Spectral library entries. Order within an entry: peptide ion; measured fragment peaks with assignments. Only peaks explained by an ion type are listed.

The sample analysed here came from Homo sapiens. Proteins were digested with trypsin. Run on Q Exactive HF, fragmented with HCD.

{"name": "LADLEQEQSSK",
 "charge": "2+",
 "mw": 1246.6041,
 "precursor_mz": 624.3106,
 "peaks": [[129.1023, 59, "y1-H2O"], [130.0861, 18, "y1-NH3"], [147.1126, 43, "y1"], [157.1332, 100, "a2"], [185.1281, 73, "b2"], [300.1546, 100, "b3"], [321.1768, 27, "y3"], [449.2339, 16, "y4"], [578.2764, 31, "y5"], [688.3275, 19, "y6-H2O"], [689.3093, 27, "y6-NH3"], [706.3340, 47, "y6"], [817.3661, 22, "y7-H2O"], [835.3807, 76, "y7"], [948.4641, 45, "y8"], [1063.4865, 93, "y9"], [1134.5272, 38, "y10"]]}
P(correct): 0.99

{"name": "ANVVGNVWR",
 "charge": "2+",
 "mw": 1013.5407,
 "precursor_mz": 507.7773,
 "peaks": [[158.0919, 10, "a2"], [159.0909, 5, "immonium W"], [169.0605, 17, "b2-NH3"], [171.1487, 10, "int(VV-CO)"], [175.1186, 26, "y1"], [186.0870, 100, "b2"], [199.1440, 4, "int(VV)"], [268.1292, 6, "b3-NH3"], [271.1395, 7, "int(VGN)"], [285.1551, 22, "b3"], [344.1716, 7, "y2-NH3"], [574.3115, 6, "y4"], [631.3302, 90, "y5"], [730.3997, 95, "y6"], [829.4683, 35, "y7"]]}
P(correct): 0.99

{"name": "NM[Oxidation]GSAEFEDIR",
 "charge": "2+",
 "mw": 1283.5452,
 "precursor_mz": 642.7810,
 "peaks": [[175.1188, 42, "y1"], [262.0851, 31, "b2"], [288.2023, 83, "y2"], [679.3438, 45, "y5"], [808.3779, 25, "y6"], [966.4464, 27, "y8"], [1023.4719, 100, "y9"]]}
P(correct): 0.99

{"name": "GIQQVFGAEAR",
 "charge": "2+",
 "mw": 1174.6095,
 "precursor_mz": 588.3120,
 "peaks": [[101.0712, 38, "immonium Q"], [102.0553, 6, "immonium E"], [120.0808, 51, "immonium F"], [143.1177, 69, "a2"], [158.0925, 7, "y1-NH3"], [171.1126, 25, "b2"], [175.1187, 51, "y1"], [246.1552, 24, "y2"], [257.1239, 21, "int(QQ)"], [299.1707, 16, "b3"], [329.1451, 16, "int(GAEA)"], [375.1982, 10, "y3"], [494.2538, 28, "y9-H2O^2"], [503.2567, 44, "y5"], [650.3244, 99, "y6"], [749.3934, 100, "y7"], [877.4520, 47, "y8"], [988.4833, 8, "y9-NH3"], [1005.5086, 13, "y9"]]}
P(correct): 0.99